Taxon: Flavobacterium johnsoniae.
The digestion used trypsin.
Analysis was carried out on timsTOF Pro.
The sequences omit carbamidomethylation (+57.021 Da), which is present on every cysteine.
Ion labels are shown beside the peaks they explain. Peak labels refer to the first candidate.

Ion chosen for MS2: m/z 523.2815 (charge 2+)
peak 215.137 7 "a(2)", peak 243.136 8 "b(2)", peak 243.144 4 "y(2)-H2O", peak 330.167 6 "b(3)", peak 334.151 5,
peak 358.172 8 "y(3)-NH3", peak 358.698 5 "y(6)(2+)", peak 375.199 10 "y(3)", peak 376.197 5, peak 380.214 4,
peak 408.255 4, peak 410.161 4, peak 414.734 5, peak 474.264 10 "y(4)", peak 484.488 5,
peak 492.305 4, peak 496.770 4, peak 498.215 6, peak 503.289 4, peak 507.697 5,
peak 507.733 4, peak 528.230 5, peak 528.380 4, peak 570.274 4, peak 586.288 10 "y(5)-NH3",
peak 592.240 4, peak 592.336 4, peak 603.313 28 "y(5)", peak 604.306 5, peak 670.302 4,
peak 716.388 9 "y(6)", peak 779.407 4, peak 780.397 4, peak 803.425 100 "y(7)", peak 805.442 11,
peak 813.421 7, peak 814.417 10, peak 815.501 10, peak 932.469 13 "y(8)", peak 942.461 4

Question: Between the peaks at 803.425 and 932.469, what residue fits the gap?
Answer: Delta = 129.044; match: glutamate (E) (residue mass 129.043).

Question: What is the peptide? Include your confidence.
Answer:
- LESIEVNNK 99%

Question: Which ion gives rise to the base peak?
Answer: The peak at m/z 803.425 is the ion y(7), which here means the last 7 residues (SIEVNNK), charge 1+.

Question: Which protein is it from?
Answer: Amino acid permease (BKM63_11715, A0A1J7BRA7), residues 515 to 523; number of other genes with the same peptide: 1.

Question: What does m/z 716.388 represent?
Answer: m/z 716.388 corresponds to y(6), i.e. the last 6 residues (IEVNNK), charge 1+.